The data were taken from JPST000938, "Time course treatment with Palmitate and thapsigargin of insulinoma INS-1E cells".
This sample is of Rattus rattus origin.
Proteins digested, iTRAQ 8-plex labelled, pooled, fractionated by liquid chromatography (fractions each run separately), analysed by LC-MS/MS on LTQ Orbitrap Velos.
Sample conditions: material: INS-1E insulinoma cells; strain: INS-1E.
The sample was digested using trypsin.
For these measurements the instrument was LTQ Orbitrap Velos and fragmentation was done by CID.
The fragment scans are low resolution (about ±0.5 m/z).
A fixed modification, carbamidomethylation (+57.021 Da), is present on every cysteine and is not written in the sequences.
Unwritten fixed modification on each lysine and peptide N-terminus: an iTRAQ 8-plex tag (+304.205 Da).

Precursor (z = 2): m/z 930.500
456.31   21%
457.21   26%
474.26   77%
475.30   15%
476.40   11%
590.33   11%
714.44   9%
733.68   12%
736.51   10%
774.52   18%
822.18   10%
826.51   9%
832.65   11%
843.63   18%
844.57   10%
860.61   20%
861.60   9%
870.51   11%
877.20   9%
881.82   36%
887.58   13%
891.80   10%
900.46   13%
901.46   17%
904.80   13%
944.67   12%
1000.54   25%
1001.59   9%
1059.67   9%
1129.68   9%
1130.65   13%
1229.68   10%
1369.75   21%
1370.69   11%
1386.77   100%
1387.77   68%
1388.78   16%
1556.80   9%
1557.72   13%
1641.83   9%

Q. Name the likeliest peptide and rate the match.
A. NGRVEIIANDQGNR (prob. 0.99)

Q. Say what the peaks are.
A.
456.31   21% y_4-H2O
457.21   26% y_4-NH3
474.26   77% y_4
475.30   15% y_4 isotope
476.40   11% n/a
590.33   11% n/a
714.44   9% b_4-NH3
733.68   12% n/a
736.51   10% n/a
774.52   18% y_7
822.18   10% n/a
826.51   9% n/a
832.65   11% a_5
843.63   18% b_5-NH3 or b_13^2+
844.57   10% n/a
860.61   20% b_5
861.60   9% b_5 isotope
870.51   11% y_8-NH3
877.20   9% n/a
881.82   36% n/a
887.58   13% y_8
891.80   10% n/a
900.46   13% n/a
901.46   17% n/a
904.80   13% n/a
944.67   12% n/a
1000.54   25% y_9
1001.59   9% y_9 isotope
1059.67   9% n/a
1129.68   9% y_10
1130.65   13% n/a
1229.68   10% n/a
1369.75   21% b_10-NH3
1370.69   11% b_10-NH3 isotope
1386.77   100% b_10
1387.77   68% b_10 isotope
1388.78   16% n/a
1556.80   9% n/a
1557.72   13% n/a
1641.83   9% n/a